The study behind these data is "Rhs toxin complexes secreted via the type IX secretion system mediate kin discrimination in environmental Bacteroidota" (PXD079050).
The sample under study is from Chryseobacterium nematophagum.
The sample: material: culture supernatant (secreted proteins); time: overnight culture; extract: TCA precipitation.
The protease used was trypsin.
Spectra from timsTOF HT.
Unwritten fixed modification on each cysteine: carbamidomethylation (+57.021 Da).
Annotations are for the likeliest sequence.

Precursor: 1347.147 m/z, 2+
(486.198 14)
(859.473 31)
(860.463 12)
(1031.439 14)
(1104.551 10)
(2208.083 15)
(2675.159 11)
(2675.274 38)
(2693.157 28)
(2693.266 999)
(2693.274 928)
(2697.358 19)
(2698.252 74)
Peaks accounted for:
859.473  y8
2208.083  y21
1104.551  y21 2+
486.198  b5
1031.439  b10
2693.274  prec
Sequence: GDANQPN[+0.9840]GYIATSTQDTVPSANPFVK
Conf.: 50%